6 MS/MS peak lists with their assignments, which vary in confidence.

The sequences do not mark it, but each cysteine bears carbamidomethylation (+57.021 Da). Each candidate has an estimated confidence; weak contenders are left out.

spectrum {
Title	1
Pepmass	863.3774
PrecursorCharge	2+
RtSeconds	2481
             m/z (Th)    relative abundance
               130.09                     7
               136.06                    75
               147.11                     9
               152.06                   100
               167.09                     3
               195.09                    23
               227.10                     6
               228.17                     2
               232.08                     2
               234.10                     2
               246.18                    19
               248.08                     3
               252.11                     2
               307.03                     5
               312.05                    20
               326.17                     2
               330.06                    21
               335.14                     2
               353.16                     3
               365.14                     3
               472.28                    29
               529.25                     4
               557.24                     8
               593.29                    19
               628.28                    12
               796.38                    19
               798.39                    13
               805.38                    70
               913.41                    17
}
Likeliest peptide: HGGTGFAGIDSSS[+79.9663]PEVK (60%) or HGGTGFAGIDS[+79.9663]SSPEVK (20%) or HGGTGFAGIDSS[+79.9663]SPEVK (15%)
The peaks do not settle the modification site.
Explained peaks for the first candidate: y1-NH3 130.09; y1 147.11; a2 167.09; b2 195.09; y2-H2O 228.17; b3-H2O 234.10; y2 246.18; b3 252.11; int. PEV 326.17; b4-H2O 335.14; b4 353.16; y4 472.28; a6 529.25; b6 557.24; b7 628.28; b9 798.39; b10 913.41

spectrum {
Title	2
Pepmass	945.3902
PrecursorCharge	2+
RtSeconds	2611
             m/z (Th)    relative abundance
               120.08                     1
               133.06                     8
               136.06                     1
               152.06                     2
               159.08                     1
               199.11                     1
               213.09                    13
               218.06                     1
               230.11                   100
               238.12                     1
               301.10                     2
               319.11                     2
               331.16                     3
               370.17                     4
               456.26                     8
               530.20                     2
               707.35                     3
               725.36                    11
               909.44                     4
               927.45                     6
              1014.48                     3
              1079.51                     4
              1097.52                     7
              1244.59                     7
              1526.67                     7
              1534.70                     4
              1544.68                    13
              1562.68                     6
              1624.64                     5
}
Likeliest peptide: EGLRPGDTTST[+79.9663]FCGTPN (80%) or EGLRPGDTTSTFCGT[+79.9663]PN (10%) or EGLRPGDTTS[+79.9663]TFCGTPN (5%)
The peaks do not settle the modification site.
Explained peaks for the first candidate: immonium F 120.08; y1 133.06; a2 159.08; int. TP 199.11; y2-NH3 213.09; int. CG 218.06; y2 230.11; int. CGT-H2O 301.10; int. CGT 319.11; y3 331.16; y4-H2O 370.17; b4 456.26; y5-H2O 530.20; b7-H2O 707.35; b7 725.36; b9-H2O 909.44; b9 927.45; b10 1014.48; b11-H3PO4 1097.52; b12-H3PO4 1244.59; b15-H3PO4 1562.68

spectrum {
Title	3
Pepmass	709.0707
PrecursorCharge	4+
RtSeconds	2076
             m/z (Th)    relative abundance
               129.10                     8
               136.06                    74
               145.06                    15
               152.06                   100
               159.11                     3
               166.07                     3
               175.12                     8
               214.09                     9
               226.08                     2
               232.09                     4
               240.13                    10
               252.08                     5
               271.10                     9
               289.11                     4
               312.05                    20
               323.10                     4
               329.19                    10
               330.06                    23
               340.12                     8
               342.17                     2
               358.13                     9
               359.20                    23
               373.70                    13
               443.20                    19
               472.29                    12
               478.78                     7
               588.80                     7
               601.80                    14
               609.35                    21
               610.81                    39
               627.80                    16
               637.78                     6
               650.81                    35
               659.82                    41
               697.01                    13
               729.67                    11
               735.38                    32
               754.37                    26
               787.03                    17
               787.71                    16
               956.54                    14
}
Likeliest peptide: SGSGS[+79.9663]VGN[+0.9840]GSSRYSPSQNSPIHHIPSR (90%)
Order taken from the database: S1-G2, S5-S14, P15-S19, P20-I21, P25-S26
Explained peaks: b2 145.06; y1 175.12; b3 232.09; b4-H2O 271.10; b4 289.11; y3-NH3 342.17; b5-H3PO4 358.13; y3 359.20; y6++ 373.70; y4 472.29; y8++ 478.78; y5 609.35; y13++ 735.38; y8 956.54

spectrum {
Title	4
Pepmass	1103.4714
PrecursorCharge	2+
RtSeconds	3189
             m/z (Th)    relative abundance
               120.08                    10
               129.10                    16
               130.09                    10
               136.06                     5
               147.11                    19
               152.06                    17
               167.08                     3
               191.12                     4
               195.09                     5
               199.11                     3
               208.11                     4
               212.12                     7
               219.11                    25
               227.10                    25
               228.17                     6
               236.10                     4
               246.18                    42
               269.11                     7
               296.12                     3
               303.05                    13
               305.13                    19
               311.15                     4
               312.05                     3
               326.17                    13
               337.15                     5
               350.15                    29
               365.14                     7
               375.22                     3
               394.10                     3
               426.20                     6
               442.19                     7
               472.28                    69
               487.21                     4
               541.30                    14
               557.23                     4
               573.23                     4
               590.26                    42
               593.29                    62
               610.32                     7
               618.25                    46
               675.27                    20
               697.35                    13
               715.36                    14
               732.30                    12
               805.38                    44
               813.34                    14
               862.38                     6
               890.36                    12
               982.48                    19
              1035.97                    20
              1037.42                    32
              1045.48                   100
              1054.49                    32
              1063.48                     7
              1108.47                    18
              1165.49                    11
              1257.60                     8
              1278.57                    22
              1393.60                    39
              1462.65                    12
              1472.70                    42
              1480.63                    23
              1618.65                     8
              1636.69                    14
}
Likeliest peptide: FAMMHGGTGFAGIDSSS[+79.9663]PEVK (98%)
Peptide ends: one end was not made by the enzyme
Order taken from the database: F1-A2, M4-H5, T8-G9, S16-S17
Explained peaks: immonium F 120.08; y1-H2O 129.10; y1-NH3 130.09; y1 147.11; a2 191.12; int. HG 195.09; int. PE-CO 199.11; b2 219.11; int. PE 227.10; y2-H2O 228.17; y2 246.18; int. MH 269.11; int. PEV 326.17; b3 350.15; y3 375.22; y4 472.28; y5-H3PO4 541.30; a5 590.26; b5 618.25; b6 675.27; y7-H3PO4 715.36; b7 732.30; y7 813.34; b9 890.36; b10 1037.42; precursor-H3PO4++ 1054.49; b11 1108.47; b12 1165.49; b13 1278.57; b14 1393.60; b15 1480.63; b17-H3PO4 1636.69

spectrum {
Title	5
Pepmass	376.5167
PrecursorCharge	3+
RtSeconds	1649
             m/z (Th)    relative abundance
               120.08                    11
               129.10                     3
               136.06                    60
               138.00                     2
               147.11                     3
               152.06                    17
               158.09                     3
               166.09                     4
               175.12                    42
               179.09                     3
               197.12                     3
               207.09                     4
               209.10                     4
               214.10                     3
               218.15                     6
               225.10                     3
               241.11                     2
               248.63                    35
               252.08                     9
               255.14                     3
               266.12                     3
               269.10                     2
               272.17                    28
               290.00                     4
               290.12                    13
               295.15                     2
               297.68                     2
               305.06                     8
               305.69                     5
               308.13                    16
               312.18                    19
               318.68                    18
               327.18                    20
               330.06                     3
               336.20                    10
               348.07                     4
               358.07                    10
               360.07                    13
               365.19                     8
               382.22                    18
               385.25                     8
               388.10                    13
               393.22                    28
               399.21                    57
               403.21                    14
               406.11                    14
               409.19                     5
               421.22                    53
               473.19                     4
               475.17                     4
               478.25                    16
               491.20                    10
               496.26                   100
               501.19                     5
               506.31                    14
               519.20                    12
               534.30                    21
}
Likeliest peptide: S[+79.9663]HTLLPSHR (98%)
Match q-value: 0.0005
Peptide ends: one end was not made by the enzyme
Order taken from the database: S1-H2
Explained peaks: y1-NH3 158.09; y1 175.12; b2-H3PO4 207.09; int. SH 225.10; y4++ 248.63; y2-NH3 295.15; b2 305.06; b3-H3PO4 308.13; y2 312.18; b3-H2O 388.10; y3 399.21; b3 406.11; b4-H3PO4 421.22; y4-H2O 478.25; a4 491.20; y4 496.26; b4-H2O 501.19; b4 519.20; b5-H3PO4 534.30

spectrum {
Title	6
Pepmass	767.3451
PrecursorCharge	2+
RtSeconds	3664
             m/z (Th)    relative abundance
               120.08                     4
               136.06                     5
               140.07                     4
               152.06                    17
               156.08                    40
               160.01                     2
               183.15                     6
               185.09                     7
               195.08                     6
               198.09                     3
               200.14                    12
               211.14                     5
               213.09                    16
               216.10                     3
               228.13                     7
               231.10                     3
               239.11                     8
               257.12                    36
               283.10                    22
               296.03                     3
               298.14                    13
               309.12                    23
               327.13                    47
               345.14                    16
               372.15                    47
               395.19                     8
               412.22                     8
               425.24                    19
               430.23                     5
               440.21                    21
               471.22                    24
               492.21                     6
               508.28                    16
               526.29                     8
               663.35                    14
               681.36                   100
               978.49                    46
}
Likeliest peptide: ETNLDS[+79.9663]LPLVDTH (99%)
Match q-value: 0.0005
Peptide ends: one end was not made by the enzyme
Order taken from the database: E1-T2, L4-L7, P8-L9
Explained peaks: y1 156.08; int. LP-CO 183.15; int. TN-H2O 198.09; int. NL-CO 200.14; int. LP 211.14; b2-H2O 213.09; int. TN 216.10; int. NL 228.13; b2 231.10; y2-H2O 239.11; y2 257.12; b3-H2O 327.13; b3 345.14; y3 372.15; int. PLVD 425.24; b4-H2O 440.21; y4 471.22; int. PLVDT 526.29; y6-H2O 663.35; y6 681.36; y9-H3PO4 978.49

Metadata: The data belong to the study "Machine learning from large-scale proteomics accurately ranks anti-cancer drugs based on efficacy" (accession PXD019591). Organism of origin: Homo sapiens. Proteomic and phosphoproteomic profiling of a panel of AML, esophageal and hepatocellular carcinoma cell lines, each grown in three independent cultures, to train a machine learning model that ranks anti-cancer drugs by efficacy. Runs are basal profiles without drug treatment. Urea lysis, trypsin digestion, Oasis HLB desalting, TiO2 phosphopeptide enrichment; LC-MS/MS on Dionex UltiMate 3000 with Q Exactive Plus, 60 min gradient, data-dependent HCD acquisition. Digestion of the proteins employed trypsin. Measurements were performed with Q Exactive Plus as the instrument.